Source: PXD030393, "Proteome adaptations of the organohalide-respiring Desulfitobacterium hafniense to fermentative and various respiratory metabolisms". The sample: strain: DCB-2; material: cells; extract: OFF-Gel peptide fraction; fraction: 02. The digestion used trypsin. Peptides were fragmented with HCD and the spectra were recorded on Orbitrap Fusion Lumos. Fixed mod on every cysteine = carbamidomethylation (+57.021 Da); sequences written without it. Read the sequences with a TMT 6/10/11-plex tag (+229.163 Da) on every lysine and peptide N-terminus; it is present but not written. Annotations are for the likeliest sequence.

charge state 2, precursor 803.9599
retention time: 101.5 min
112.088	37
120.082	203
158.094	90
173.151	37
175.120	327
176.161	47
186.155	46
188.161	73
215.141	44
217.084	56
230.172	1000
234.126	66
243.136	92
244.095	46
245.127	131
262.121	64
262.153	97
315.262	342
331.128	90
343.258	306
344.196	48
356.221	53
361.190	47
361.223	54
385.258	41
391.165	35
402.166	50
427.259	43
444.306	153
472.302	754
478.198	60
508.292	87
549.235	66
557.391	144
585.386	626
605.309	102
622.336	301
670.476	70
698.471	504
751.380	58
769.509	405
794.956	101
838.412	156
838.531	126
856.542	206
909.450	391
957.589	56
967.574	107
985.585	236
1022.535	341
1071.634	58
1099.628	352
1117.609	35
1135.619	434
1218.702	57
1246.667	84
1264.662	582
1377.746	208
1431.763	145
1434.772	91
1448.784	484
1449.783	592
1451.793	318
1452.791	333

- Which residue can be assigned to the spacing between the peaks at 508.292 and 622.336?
  Subtraction gives 114.044, which matches the residue mass of asparagine (N) (114.043).

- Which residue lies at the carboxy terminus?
  R, that is, arginine.

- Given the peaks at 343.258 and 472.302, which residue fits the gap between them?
  That is a gap of 129.044, so it matches glutamate (E) (residue mass 129.043).

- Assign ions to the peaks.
  y1 at 175.12, y2 at 262.15, y3 at 361.22, y4 at 508.29, y5 at 622.34, y6 at 751.38, y7 at 838.41, y8 at 909.45, y9 at 1022.54, y10 at 1135.62, y11 at 1264.66, b1 at 343.26, b2 at 472.30, b3 at 585.39, b4 at 698.47, b5 at 769.51, b6 at 856.54, b7 at 985.59, b8 at 1099.63, y1-17 at 158.09, y2-17 at 245.13, y3-17 at 344.20, y5-17 at 605.31, y10-18 at 1117.61, b6-18 at 838.53, b7-18 at 967.57, a1 at 315.26, a2 at 444.31, a3 at 557.39, a4 at 670.48, a7 at 957.59, a8 at 1071.63, prec-18^2 at 794.96, internal-EL-28 at 215.14, internal-SE at 217.08, internal-NF-28 at 234.13, internal-EL at 243.14, internal-EN at 244.10, internal-NF at 262.12, internal-SEN at 331.13, internal-ELI at 356.22, internal-NFV at 361.19, internal-ENF at 391.17, internal-ASEN at 402.17, internal-ELIA at 427.26, internal-SENF at 478.20, imm(R-17) at 112.09, imm(F) at 120.08, intact tag at 230.17

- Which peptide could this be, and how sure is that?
  IELIASENFVSR
Conf.: high, 99%

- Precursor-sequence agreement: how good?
  The theoretical m/z is 803.9537, which gives an error of +7.7 ppm.

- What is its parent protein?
  Serine hydroxymethyltransferase (glyA, B8FZ69), residues 30 to 41.